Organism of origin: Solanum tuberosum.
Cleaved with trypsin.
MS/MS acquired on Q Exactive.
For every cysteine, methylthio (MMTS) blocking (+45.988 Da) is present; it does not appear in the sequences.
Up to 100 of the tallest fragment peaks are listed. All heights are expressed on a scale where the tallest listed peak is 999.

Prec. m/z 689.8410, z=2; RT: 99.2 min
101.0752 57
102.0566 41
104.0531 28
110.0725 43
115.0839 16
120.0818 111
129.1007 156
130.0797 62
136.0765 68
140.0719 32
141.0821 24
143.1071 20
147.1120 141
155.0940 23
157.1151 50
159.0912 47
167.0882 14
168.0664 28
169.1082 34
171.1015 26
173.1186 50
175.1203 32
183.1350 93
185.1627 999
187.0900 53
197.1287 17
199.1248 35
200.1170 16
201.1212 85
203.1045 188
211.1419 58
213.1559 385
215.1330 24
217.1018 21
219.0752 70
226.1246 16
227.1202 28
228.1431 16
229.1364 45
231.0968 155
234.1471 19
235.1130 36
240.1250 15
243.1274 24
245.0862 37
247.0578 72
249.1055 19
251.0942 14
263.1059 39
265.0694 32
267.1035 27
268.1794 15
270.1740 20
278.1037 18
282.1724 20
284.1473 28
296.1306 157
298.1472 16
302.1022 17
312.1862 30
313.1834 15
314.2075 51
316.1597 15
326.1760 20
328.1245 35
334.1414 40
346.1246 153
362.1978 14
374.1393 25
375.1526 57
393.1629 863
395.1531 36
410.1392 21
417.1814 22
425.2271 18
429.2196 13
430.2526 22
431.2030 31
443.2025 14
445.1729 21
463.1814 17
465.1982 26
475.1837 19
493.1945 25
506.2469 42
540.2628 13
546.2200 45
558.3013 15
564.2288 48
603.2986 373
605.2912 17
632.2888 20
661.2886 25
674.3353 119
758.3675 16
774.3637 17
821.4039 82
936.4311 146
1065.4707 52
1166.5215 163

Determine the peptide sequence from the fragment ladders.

Precursor record: m/z 689.8410 | charge 2+ | neutral mass 1377.667 Da.

y ladder (C-terminus first), start = water + proton (19.018):
y1 147.1120: +128.0942 = K
y3 393.1629: +246.0509 = a gap (could be C(+45.99) + P, or D + M, in either order)
y4 506.2469: +113.0840 = L/I
y5 603.2986: +97.0517 = P
y6 674.3353: +71.0367 = A
y7 821.4039: +147.0686 = F
y8 936.4311: +115.0272 = D
y9 1065.4707: +129.0396 = E
y10 1166.5215: +101.0508 = T
Final y -> MH+: 212.15 = a gap (could be L/I + V, in either order)

Putting the steps together: [212.15 Da]TEDFAPL[246.0509 Da]K. This is not a full sequence. Any L could be I.

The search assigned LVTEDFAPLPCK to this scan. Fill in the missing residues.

The gap of 212.15 is LV, calculated 212.152.
The gap of 246.0509 is PC[Methylthio], calculated 246.050.
Peptide mass: 1377.667 Da (calculated).

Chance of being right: 99%
Peaks accounted for: a2 = 185.1627 | y3 = 393.1629 | y5 = 603.2986 | internal-TE-CO = 203.1045 | y10 = 1166.5215 | y1-H2O = 129.1007 | internal-TE = 231.0968 | internal-TED = 346.1246 | y8 = 936.4311 | y1 = 147.1120 | y6 = 674.3353 | imm(F) = 120.0818 | internal-VT = 201.1212 | y7 = 821.4039 | internal-PC = 247.0578 | internal-PL = 211.1419 | y3-H2O = 375.1526 | y9 = 1065.4707 | b3 = 314.2075 | y4 = 506.2469 | internal-DFA = 334.1414 | internal-TEDF = 493.1945 | internal-EDFA = 463.1814 | b7-H2O = 758.3675 | b5-H2O = 540.2628